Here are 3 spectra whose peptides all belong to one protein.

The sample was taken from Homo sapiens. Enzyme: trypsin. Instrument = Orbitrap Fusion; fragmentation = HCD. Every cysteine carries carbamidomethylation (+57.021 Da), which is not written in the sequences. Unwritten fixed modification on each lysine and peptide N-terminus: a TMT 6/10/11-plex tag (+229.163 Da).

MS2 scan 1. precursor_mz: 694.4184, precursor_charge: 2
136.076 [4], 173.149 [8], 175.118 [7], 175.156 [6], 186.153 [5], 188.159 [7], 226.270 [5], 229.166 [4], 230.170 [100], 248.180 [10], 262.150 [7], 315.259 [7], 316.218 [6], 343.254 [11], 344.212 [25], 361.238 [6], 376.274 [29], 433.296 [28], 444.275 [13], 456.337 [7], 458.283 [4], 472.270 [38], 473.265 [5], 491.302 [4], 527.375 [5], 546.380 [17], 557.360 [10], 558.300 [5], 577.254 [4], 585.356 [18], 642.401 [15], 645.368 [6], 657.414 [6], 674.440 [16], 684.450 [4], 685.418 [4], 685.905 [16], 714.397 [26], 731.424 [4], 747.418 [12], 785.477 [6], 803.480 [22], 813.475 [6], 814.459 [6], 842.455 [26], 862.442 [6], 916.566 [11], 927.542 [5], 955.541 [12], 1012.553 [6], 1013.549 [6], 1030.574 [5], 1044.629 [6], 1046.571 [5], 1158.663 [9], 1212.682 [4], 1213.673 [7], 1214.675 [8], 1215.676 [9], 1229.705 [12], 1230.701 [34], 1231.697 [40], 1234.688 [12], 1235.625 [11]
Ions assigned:
y1 376.274
y2 433.296
y3 546.380
y4 674.440
y5 803.480
y6 916.566
y7 1044.629
b1 344.212
b2 472.270
b3 585.356
b4 714.397
b5 842.455
b6 955.541
b7 1012.553
y4-17 657.414
y5-18 785.477
a1 316.218
a2 444.275
a3 557.360
a5 814.459
a6 927.542
p-18(2+) 685.418
p-17(2+) 685.905
tag ion 230.170
b7+i 1013.549
Match: NQIEQLGK [firm]

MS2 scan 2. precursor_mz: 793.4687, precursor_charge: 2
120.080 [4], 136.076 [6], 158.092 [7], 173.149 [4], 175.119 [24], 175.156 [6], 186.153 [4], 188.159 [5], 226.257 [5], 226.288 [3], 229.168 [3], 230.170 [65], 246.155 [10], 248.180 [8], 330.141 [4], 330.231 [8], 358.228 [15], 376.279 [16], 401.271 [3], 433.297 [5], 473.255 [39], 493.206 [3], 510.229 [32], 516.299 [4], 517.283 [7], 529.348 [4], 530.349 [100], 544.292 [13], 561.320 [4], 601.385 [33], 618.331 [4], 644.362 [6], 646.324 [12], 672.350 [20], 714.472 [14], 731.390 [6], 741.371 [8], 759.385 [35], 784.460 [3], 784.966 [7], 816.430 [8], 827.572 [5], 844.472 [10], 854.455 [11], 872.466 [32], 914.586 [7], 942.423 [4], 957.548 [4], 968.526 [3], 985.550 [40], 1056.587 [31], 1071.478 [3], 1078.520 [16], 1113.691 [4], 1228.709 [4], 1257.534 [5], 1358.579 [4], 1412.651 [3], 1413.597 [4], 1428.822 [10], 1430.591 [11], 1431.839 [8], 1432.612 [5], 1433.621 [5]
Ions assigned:
y1 376.279
y2 433.297
y3 530.349
y4 601.385
y5 714.472
y7 914.586
y9 1113.691
y10 1228.709
b1 358.228
b2 473.255
b3 544.292
b4 672.350
b5 759.385
b6 872.466
b7 985.550
b8 1056.587
b5-18 741.371
b6-18 854.455
b7-17 968.526
a1 330.231
a3 516.299
a5 731.390
a6 844.472
p-18(2+) 784.460
tag ion 230.170
Match: QDAQSLLAPGK [firm]

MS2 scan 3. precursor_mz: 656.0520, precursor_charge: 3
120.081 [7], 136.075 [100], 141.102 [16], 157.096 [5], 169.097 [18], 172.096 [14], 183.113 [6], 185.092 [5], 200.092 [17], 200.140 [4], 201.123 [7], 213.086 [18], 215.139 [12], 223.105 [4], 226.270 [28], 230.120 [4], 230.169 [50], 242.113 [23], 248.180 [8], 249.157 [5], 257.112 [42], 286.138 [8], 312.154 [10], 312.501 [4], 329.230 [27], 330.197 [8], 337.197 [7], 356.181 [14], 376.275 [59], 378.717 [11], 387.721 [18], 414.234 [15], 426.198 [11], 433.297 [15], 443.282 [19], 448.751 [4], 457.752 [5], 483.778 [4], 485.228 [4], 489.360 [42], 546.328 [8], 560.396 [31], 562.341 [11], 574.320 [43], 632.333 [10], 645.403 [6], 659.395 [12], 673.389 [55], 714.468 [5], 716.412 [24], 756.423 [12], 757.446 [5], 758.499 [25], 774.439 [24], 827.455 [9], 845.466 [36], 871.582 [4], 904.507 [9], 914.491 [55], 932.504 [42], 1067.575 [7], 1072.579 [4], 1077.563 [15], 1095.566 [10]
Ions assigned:
y1 376.275
y2 489.360
y3 560.396
y4(2+) 329.230
y5 758.499
y6 871.582
b2 443.282
b3 574.320
b4 673.389
b5 774.439
b6 845.466
b7 932.504
b8 1095.566
b5-18 756.423
b6-18 827.455
b7-18 914.491
b8-18 1077.563
a3 546.328
a7 904.507
a8 1067.575
internal PA-28 141.102
internal PA 169.097
internal VT-18 183.113
internal VT 201.123
internal IT 215.139
immonium Y 136.075
tag ion 230.169
Match: VNMVTASYITPALK [firm]

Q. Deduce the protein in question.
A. Alpha-aminoadipic semialdehyde synthase, mitochondrial (AASS, Q9UDR5).

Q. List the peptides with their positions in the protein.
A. QDAQSLLAPGK (323-333), NQIEQLGK (515-522), VNMVTASYITPALK (571-584).

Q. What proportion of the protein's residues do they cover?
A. 33 of 926 amino acid residues (4%).